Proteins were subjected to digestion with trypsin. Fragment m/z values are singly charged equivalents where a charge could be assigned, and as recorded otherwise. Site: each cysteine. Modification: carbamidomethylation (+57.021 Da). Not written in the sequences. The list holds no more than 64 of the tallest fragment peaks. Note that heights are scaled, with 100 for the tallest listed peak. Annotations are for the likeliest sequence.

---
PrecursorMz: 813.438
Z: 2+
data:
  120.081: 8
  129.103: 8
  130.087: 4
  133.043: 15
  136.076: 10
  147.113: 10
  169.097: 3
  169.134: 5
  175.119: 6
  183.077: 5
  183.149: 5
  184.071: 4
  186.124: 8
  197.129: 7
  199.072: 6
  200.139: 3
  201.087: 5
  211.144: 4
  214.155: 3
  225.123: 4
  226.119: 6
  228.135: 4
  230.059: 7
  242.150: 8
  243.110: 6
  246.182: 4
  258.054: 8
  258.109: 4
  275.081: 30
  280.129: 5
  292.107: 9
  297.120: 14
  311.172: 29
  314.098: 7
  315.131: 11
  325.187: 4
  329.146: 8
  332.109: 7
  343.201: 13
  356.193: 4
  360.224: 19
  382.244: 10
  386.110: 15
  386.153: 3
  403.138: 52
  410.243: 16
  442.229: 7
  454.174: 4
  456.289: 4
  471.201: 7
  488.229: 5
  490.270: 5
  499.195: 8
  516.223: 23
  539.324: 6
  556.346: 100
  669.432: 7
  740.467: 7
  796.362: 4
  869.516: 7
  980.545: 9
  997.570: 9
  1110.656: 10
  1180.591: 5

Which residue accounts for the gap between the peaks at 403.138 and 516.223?
Measured gap 113.085 versus residue mass 113.084: a match to leucine or isoleucine (L/I).

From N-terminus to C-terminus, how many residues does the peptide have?
Residue count: 14.

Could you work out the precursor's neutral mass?
The m/z less the proton mass (1.00728), all multiplied by 2, is 1624.861 Da.

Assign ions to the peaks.
129.10 = y1-18; 130.09 = y1-17; 133.04 = a1; 147.11 = y1; 169.13 = internal PV-28; 183.08 = internal EA-18; 183.15 = internal IP-28; 197.13 = internal PV; 201.09 = internal EA; 211.14 = internal IP; 214.16 = internal QL-28; 242.15 = internal QL; 243.11 = internal NQ; 246.18 = y2; 258.05 = b2-17; 258.11 = internal QE; 275.08 = b2; 311.17 = internal PVN; 329.15 = internal QEA; 343.20 = y3-17; 356.19 = internal NQL; 360.22 = y3; 386.11 = b3-17; 403.14 = b3; 410.24 = internal PVNV; 442.23 = internal IQEA; 488.23 = a4; 499.20 = b4-17; 516.22 = b4; 539.32 = y5-17; 556.35 = y5; 669.43 = y6; 740.47 = y7; 869.52 = y8; 980.55 = y9-17; 997.57 = y9; 1110.66 = y10

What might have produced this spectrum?
  CNQLIQEAIPVNVK (0.99)

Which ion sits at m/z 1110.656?
mz=1110.656; ion=y10; description=the last 10 residues (IQEAIPVNVK), charge 1+

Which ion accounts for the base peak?
Assignment for m/z 556.346: y5, i.e. the last 5 residues (PVNVK), charge 1+.

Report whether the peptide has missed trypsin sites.
Missed sites: 0.

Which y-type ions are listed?
y1, y2, y3, y5, y6, y7, y8, y9 and y10.